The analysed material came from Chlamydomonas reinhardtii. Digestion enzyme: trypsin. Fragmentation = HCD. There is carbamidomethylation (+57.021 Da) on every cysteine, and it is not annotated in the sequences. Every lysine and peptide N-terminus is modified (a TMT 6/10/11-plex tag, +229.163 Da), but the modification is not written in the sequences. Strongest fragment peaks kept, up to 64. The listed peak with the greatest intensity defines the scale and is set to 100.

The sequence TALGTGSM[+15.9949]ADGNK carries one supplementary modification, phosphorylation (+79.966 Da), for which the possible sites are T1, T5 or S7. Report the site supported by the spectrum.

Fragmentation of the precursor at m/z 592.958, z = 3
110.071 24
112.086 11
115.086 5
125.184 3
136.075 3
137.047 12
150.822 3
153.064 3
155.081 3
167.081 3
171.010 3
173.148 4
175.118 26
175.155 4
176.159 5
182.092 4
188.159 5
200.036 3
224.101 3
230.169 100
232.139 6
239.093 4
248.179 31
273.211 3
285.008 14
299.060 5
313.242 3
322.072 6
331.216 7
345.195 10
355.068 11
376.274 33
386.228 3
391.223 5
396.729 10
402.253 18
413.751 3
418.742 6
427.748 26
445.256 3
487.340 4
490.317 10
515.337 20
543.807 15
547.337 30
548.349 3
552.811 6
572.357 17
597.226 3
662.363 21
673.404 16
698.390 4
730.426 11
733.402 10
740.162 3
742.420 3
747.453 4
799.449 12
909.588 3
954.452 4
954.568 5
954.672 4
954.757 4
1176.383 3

It is S7, and not T5, that fits b5 at 673.404 and b6 at 730.426. A modification at S7 accounts for b2 at 402.253, b3 at 515.337 and b4 at 572.357, whereas one at T1 does not. site: S7 | peptide: TALGTGS[+79.9663]M[+15.9949]ADGNK.

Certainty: secure, 99%
What each peak is: 230.169 (intact tag) | 331.216 (b1) | 376.274 (y1) | 402.253 (b2) | 487.340 (a3) | 490.317 (y2) | 515.337 (b3) | 547.337 (y3) | 572.357 (b4) | 662.363 (y4) | 673.404 (b5) | 730.426 (b6) | 733.402 (y5) | 799.449 (b7-H3PO4)